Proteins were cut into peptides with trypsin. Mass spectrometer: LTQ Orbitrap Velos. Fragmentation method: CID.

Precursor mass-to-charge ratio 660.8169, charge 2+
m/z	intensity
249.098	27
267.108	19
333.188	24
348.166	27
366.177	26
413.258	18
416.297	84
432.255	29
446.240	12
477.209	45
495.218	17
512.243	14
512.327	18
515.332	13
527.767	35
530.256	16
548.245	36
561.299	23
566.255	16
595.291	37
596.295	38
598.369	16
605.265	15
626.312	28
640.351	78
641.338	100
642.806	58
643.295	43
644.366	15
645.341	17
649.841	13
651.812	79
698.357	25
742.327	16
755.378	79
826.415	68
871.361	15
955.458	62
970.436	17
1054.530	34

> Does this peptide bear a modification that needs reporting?
Yes, the peptide is modified: deamidation on Q4.

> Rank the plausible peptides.
EHVQ[+0.9840]AGHEVSAR
P(correct): 99%

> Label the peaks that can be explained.
b2-H2O 249.098, b2 267.108, y3 333.188, b3-H2O 348.166, b3 366.177, y4 432.255, b4-H2O 477.209, b4 495.218, y10^2 527.767, b5-H2O 548.245, y5 561.299, b5 566.255, y11^2 596.295, b6-H2O 605.265, precursor-H2O^2 651.812, y6 698.357, b7-H2O 742.327, y7 755.378, y8 826.415, b8-H2O 871.361, y9 955.458, b9-H2O 970.436, y10 1054.530